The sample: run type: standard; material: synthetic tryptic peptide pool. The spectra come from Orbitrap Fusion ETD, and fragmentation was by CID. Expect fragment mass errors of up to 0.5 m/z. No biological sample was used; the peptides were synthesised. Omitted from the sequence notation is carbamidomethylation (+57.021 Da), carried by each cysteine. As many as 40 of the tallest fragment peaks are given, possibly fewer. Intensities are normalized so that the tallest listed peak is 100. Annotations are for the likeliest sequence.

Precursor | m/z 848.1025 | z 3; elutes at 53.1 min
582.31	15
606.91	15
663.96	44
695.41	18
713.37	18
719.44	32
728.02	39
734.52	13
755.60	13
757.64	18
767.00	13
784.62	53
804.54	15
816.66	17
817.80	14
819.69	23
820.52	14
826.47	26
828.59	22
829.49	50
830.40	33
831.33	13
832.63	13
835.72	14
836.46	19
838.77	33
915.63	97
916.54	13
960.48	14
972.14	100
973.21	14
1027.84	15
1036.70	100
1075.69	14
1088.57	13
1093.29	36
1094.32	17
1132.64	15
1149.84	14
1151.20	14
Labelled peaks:
- 606.91: y10++
- 663.96: y11++ +N
- 728.02: y12++ +Q
- 784.62: y13++ +L
- 915.63: y15++ +MM
- 972.14: y16++ +L
- 1036.70: y17++ +E
- 1093.29: y18++ +L
- 1149.84: y19++ +L
- 767.00: y19+++
- 713.37: b6+
- 1088.57: b9+ +MML
- 838.77: b14++
- 582.31: b5-H2O+
- 695.41: b6-H2O+
- 826.47: b7-H2O+
- 1075.69: b18-H2O++
Best hit: EDLLELMMLQNAQM[Oxidation]HQLLLSR
Estimated confidence: very strong
Modified residues: oxidation on M14
Monoisotopic mass: 2541.2753 Da
Share of listed intensity explained: 60%
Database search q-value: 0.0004
Observed mass: 2541.286 Da